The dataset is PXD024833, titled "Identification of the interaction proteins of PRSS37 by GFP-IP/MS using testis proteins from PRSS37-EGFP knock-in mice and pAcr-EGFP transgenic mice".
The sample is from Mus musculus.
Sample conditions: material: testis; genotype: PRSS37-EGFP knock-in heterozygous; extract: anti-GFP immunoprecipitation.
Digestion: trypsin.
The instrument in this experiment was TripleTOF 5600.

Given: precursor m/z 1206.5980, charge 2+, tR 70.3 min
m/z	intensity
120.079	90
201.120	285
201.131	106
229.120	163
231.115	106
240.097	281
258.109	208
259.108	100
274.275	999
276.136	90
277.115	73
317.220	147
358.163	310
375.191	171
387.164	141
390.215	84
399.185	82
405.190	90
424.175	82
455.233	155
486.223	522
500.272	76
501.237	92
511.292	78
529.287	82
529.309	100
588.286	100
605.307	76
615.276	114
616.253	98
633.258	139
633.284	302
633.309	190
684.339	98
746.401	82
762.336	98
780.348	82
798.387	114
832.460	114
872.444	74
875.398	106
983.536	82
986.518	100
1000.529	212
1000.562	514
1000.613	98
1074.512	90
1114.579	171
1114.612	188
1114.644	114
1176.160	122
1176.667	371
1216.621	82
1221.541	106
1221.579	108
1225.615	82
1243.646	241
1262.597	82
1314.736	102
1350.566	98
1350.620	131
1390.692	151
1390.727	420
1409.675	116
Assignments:
120.079	Imm-F
201.120	a2
229.120	b2
317.220	y3
358.163	b3
486.223	b4
511.292	y5-H2O
615.276	b5-H2O
616.253	b5-NH3
633.284	b5
832.460	y7
875.398	b7
983.536	y9-NH3
1000.562	y9
1114.612	y10
1225.615	y11-H2O
1243.646	y11
1390.727	y12
Candidate peptides:
- DIEQFIEFFENPAFRPDGLK (prob. 0.99)
Precursor error: +0.7 ppm
Backbone bonds with an ion: 11 of 19
Organism: Mus musculus
Precursor neutral mass: 2411.181 Da
Residues whose order the peaks leave open: D1-I2, I6-E7, P12-A13, F14-D17, G18-K20